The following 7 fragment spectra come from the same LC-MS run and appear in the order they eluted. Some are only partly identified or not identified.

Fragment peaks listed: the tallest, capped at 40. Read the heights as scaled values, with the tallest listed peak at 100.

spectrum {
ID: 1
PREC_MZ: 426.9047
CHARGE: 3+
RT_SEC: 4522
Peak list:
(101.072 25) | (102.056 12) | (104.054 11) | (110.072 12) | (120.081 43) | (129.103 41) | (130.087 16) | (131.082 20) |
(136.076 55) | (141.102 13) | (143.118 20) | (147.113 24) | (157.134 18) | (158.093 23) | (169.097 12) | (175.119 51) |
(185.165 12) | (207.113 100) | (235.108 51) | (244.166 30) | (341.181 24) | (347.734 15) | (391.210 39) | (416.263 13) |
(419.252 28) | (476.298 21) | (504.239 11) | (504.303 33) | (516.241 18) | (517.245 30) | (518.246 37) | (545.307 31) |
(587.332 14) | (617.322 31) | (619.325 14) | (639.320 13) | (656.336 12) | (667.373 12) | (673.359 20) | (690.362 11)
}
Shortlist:
1. RAYITQEQIR isolated at M+1, very high, 99%
PTMs: none
Bond coverage: 5 of 9
Observed mass: 1277.692 Da (M+1 peak)
Peak assignments: y(1) 175.12; y(3) 416.26; y(4) 545.31; y(5) 673.36; b(3) 391.21; y(1)-NH3 158.09; y(5)-NH3 656.34; b(5)-H2O 587.33; immonium Q 101.07; immonium E 102.06; immonium Y 136.08

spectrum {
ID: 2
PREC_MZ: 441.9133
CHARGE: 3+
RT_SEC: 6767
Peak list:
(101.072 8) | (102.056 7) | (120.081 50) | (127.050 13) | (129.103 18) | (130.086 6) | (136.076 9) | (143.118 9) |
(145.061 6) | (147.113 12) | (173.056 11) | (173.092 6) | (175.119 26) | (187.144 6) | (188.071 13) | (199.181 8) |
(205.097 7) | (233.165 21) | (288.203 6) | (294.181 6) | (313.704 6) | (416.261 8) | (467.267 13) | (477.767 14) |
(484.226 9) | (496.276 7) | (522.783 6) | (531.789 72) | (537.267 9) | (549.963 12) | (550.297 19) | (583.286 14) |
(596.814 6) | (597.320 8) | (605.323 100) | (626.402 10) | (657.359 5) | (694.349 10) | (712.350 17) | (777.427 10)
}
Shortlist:
1. LFERPQTYLR isolated at M+1, very high, 99%
PTMs: none
Bond coverage: 6 of 9
Observed mass: 1322.718 Da (M+1 peak)
Peak assignments: y(1) 175.12; y(2) 288.20; y(6) 777.43; y(7)²⁺ 467.27; y(8)²⁺ 531.79; y(9)²⁺ 605.32; y(8)-H2O²⁺ 522.78; y(9)-NH3²⁺ 596.81; a(2) 233.17; immonium Q 101.07; immonium E 102.06; immonium F 120.08; immonium Y 136.08; y(9)-NH3²⁺+i 597.32

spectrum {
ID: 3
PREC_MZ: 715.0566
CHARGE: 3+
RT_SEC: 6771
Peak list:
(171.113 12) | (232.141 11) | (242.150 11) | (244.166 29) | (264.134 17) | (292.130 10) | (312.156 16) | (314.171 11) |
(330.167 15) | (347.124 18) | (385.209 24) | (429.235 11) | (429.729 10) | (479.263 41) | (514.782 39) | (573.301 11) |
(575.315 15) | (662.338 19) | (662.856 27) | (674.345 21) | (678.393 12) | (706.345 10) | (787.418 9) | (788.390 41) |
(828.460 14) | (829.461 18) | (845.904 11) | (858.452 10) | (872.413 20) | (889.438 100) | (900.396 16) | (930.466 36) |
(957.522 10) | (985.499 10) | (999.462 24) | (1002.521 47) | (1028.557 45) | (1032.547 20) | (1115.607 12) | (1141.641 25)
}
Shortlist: unidentified
Observed mass: 2142.148 Da

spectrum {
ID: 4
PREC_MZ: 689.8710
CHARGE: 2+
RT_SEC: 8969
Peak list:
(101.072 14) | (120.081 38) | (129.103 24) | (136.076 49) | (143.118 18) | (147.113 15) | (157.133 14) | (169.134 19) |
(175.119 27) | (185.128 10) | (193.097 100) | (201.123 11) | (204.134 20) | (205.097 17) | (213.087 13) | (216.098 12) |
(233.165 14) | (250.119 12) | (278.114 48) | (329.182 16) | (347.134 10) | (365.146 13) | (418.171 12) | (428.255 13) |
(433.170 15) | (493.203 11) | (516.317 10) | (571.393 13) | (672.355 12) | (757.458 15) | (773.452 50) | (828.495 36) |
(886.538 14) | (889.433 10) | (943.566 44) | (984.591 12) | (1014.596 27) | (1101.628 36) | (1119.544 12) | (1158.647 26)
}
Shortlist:
1. [Carbamidomethyl]-YGSAGISDVLIAR, moderate, 80%
2. something unlisted, very low, 20%
Observed mass: 1377.727 Da
Peak assignments: y(1) 175.12; y(5) 571.39; y(7) 773.45; y(8) 886.54; y(9) 943.57; y(10) 1014.60; y(11) 1101.63; y(12) 1158.65; b(2) 278.11; b(3) 365.15; b(5) 493.20; b(3)-H2O 347.13; b(4)-H2O 418.17; a(1) 193.10; a(2) 250.12; internal-IA-CO 157.13; internal-IA 185.13; internal-IS 201.12; internal-GSA 216.10; internal-SAGI 329.18; immonium Y 136.08

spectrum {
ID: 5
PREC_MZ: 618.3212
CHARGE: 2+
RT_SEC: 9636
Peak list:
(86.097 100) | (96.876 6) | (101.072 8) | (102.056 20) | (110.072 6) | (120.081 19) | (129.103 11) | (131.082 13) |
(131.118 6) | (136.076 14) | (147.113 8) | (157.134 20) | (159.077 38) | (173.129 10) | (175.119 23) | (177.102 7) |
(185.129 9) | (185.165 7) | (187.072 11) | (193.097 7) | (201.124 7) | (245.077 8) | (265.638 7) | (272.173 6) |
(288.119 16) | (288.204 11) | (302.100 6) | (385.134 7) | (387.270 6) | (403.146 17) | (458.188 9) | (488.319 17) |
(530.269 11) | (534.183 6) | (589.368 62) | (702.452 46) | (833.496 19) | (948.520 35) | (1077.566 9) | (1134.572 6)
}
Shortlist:
1. TGEDMLTTVLR, very high, 99%
PTMs: none
Bond coverage: 9 of 10
Observed mass: 1234.628 Da
Peptide ends: one end was not made by the enzyme
Peak assignments: y(1) 175.12; y(2) 288.20; y(3) 387.27; y(4) 488.32; y(5) 589.37; y(6) 702.45; y(7) 833.50; y(8) 948.52; y(9) 1077.57; b(2) 159.08; b(3) 288.12; b(4) 403.15; b(5) 534.18; b(4)-H2O 385.13; a(2) 131.08; internal-TV-CO 173.13; internal-GE 187.07; internal-TV 201.12; internal-ED 245.08; internal-GED 302.10; immonium L/I 86.10; immonium E 102.06

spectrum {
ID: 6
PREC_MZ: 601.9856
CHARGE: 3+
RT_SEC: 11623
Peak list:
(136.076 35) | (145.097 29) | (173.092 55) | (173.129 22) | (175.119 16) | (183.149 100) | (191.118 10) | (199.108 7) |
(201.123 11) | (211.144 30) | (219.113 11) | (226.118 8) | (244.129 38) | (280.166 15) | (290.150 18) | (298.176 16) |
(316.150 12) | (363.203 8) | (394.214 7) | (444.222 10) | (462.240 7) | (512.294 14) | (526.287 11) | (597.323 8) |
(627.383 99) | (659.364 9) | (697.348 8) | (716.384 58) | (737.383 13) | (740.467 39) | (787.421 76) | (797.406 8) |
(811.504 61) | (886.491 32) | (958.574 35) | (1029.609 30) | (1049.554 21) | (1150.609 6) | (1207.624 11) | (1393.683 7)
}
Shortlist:
1. [Delta:H(2)C(2)]-ALSIDAGTYVAGFSHLR, moderate, 80%
2. something unlisted, very low, 20%
Observed mass: 1802.935 Da
Peak assignments: y(1) 175.12; y(4) 512.29; y(5) 659.36; y(6) 716.38; y(7) 787.42; y(7)²⁺ 394.21; y(8) 886.49; y(9) 1049.55; y(10) 1150.61; y(11) 1207.62; y(13) 1393.68; y(13)²⁺ 697.35; y(15)²⁺ 797.41; b(2) 211.14; b(3) 298.18; b(5) 526.29; b(6) 597.32; b(3)-H2O 280.17; b(8)-H2O 737.38; a(2) 183.15; internal-LS-CO 173.13; internal-LS 201.12; internal-SID 316.15; immonium Y 136.08

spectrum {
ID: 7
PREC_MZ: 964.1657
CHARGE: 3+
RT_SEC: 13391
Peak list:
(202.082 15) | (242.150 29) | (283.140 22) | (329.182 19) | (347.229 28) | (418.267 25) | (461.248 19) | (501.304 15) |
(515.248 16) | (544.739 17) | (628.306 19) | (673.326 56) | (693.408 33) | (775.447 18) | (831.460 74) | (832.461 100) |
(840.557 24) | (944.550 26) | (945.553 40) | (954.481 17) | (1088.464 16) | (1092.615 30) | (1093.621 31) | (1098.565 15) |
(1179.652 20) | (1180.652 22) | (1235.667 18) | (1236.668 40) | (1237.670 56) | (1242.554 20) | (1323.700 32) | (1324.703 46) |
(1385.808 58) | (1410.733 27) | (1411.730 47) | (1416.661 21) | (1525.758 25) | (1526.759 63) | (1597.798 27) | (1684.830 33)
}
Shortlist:
1. QVEDTNQAM[Oxidation]AITGGAPAEFTPVLLGITK isolated at M+2, low, 55%
2. something unlisted, low, 45%
Observed mass: 2889.475 Da (M+2 peak)
Peak assignments: y(4) 418.27; y(8) 840.56; y(13) 1385.81; y(13)²⁺ 693.41; a(3) 329.18

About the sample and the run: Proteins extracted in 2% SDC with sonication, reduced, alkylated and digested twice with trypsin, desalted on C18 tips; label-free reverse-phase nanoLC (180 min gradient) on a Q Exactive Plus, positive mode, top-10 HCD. Experimental condition: organism: Synechococcus; treatment: cyanophage infection. The peptides come from proteins digested with trypsin. Note that fragmentation was by HCD.